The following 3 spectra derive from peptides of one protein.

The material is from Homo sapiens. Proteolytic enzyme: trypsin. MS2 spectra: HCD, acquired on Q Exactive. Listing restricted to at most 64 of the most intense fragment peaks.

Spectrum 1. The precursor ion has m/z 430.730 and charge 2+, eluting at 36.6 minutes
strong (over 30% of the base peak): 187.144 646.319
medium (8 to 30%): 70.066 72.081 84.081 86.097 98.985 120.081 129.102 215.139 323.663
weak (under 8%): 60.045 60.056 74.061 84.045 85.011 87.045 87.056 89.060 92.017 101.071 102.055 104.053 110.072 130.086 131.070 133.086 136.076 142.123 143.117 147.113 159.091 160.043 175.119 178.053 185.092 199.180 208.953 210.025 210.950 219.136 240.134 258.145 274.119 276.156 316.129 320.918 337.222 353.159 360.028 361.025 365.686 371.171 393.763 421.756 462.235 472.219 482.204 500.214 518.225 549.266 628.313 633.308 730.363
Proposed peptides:
1. TIPSWEK: 98%
Peak identities:
- immonium S, 60.045
- immonium P, 70.066
- a1, 74.061
- immonium E-18, 84.045
- immonium K-17, 84.081
- immonium L/I, 86.097
- immonium E, 102.055
- y1-18, 129.102
- y1-17, 130.086
- y1, 147.113
- immonium W, 159.091
- internal PS, 185.092
- a2, 187.144
- b2, 215.139
- y2-18, 258.145
- internal SW, 274.119
- y2, 276.156
- internal WE, 316.129
- y5(2+), 323.663
- internal PSW-18, 353.159
- internal PSW, 371.171
- y3, 462.235
- internal PSWE, 500.214
- y4, 549.266
- y5-18, 628.313
- y5, 646.319

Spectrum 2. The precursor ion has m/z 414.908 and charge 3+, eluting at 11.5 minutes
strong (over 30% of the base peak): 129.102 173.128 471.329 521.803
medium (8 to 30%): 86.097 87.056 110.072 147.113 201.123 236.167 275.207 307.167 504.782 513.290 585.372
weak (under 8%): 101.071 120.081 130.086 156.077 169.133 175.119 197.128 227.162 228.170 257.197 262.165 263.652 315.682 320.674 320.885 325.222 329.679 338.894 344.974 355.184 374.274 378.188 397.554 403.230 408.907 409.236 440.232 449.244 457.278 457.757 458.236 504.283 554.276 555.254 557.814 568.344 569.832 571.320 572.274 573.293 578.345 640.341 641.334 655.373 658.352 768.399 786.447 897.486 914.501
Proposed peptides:
1. SIKQNSNPVKK: 90%
Peak identities:
- immonium L/I, 86.097
- immonium N, 87.056
- immonium Q, 101.071
- y1-18, 129.102
- y1-17, 130.086
- y1, 147.113
- internal PV-28, 169.133
- a2, 173.128
- internal PV, 197.128
- b2, 201.123
- internal VK, 228.170
- y4(2+), 236.167
- y2-18, 257.197
- y2, 275.207
- b6-18(2+), 320.674
- internal PVK, 325.222
- b6(2+), 329.679
- y3, 374.274
- b7-17(2+), 378.188
- precursor-18(3+), 408.907
- precursor-17(3+), 409.236
- y8-17(2+), 449.244
- b4, 457.278
- y8(2+), 457.757
- internal KQNS, 458.236
- y4, 471.329
- y9-17(2+), 513.290
- y9(2+), 521.803
- y5-17, 568.344
- y10-17(2+), 569.832
- b5, 571.320
- y10(2+), 578.345
- y5, 585.372
- b6-18, 640.341
- y6-17, 655.373
- b6, 658.352
- y7, 786.447
- y8-17, 897.486
- y8, 914.501

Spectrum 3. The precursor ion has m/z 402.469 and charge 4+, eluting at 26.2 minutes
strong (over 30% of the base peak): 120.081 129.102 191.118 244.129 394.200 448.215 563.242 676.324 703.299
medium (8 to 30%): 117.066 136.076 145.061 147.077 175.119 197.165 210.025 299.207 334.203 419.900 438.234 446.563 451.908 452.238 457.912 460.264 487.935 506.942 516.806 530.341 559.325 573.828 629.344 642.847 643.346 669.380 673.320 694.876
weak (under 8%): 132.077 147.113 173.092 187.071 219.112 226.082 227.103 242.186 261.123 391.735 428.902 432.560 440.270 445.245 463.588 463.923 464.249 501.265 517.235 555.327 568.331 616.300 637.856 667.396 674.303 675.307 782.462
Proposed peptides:
1. AFNQNIHLTQHKR: 99%
Peak identities:
- immonium F, 120.081
- y1, 175.119
- a2, 191.118
- b2, 219.112
- y6(2+), 391.735
- y3, 440.270
- y7(2+), 460.264
- y11(3+), 463.588
- y11(3+) M+1, 463.923
- y8(2+), 516.806
- y4, 568.331
- y9(2+), 573.828
- y10-17(2+), 629.344
- y10(2+), 637.856
- y5, 669.380
- y11(2+), 694.876
- y6, 782.462

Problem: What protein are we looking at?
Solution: Zinc finger protein 184 (ZNF184, Q99676).

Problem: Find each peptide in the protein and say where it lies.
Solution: TIPSWEK (170-176), SIKQNSNPVKK (208-218), AFNQNIHLTQHKR (594-606).

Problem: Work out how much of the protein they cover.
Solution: Coverage = 31/751 residues = 4%.